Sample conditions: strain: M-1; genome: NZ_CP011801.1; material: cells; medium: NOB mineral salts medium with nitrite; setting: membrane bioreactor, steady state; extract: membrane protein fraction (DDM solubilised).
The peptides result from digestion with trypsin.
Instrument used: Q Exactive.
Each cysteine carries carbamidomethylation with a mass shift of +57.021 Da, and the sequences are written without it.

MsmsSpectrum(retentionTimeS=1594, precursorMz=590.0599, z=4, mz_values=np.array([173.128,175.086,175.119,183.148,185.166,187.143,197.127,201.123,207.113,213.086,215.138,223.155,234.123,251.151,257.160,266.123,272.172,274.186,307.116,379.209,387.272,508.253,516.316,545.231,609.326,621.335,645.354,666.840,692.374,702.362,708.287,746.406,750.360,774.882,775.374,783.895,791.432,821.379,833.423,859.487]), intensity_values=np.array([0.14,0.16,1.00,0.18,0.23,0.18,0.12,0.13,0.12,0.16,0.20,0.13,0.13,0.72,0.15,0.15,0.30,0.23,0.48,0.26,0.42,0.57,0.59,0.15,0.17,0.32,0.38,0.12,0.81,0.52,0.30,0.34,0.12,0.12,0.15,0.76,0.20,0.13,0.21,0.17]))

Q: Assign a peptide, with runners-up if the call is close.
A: LHQELAVYADRSDITEELVR - near certain

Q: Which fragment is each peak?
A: 175.119 -> y1, 692.374 -> b6, 783.895 -> y13++, 251.151 -> b2, 516.316 -> y4, 508.253 -> b4, 702.362 -> y12++, 387.272 -> y3, 645.354 -> y5, 746.406 -> y6, 621.335 -> b5, 379.209 -> b3, 274.186 -> y2, 833.423 -> y14++, 791.432 -> b7, 215.138 -> int. IT, 187.143 -> int. IT-CO, 859.487 -> y7, 609.326 -> y10++, 775.374 -> y13-NH3++, 266.123 -> int. HQ, 257.160 -> y2-NH3, 223.155 -> a2, 197.127 -> int. IT-H2O, 666.840 -> y11++, 774.882 -> y13-H2O++

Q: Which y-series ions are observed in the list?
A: y1, y2, y3, y4, y5, y6, y7, y10, y11, y12, y13 and y14.

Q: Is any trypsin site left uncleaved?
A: The enzyme failed to cut after R11, giving a count of 1.

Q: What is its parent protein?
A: Stress-induced protein (NITMOv2_2080, A0A0K2GD28), residues 203 to 222.